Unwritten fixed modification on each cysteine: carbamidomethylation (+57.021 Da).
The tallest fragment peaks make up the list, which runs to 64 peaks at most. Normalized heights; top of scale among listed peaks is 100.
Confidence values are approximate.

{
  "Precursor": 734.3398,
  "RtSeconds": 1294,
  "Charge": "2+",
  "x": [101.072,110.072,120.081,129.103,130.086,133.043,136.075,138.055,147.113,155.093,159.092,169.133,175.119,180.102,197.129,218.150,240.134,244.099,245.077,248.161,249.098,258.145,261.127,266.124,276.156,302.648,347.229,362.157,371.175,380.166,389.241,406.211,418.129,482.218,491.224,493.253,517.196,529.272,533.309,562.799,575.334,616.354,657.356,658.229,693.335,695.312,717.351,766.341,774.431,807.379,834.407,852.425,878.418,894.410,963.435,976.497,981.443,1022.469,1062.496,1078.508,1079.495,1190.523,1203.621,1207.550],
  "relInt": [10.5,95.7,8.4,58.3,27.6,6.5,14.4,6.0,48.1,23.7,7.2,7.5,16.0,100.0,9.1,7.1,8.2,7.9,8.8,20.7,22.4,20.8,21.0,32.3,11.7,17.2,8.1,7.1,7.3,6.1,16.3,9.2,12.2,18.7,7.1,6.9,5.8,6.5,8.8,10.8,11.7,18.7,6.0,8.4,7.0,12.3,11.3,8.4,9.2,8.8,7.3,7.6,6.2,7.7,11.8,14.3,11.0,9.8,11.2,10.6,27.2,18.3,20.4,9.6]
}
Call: LM(ox)QGGSANCWVTK - confident, 99%
PTMs: oxidation on M2
Precursor error: +0.3 ppm
Bond coverage: 10 of 12
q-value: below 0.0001
Source protein: Actin protein 2 B (EmuJ_000801400, A0A068YDY9)
Matched peaks: y1 at 147.113; y2 at 248.161; y3 at 347.229; y4 at 533.309; y5 at 693.335; y6 at 807.379; y7 at 878.418; y9 at 1022.469; y10 at 1079.495; y11 at 1207.550; b2 at 261.127; y1-H2O at 129.103; y1-NH3 at 130.086; y11-NH3 at 1190.523; b2-CH4SO at 197.129; b3-H2O at 371.175; immonium Q at 101.072; immonium C(cam) at 133.043; immonium W at 159.092

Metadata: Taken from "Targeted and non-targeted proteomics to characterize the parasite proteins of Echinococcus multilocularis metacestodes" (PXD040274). Sample from Echinococcus multilocularis. Sample details: material: metacestode vesicle tissue; method: nanoLC C18, Q Exactive, data-dependent label-free. Proteolysis was carried out with trypsin. The technique used to fragment the peptides was HCD.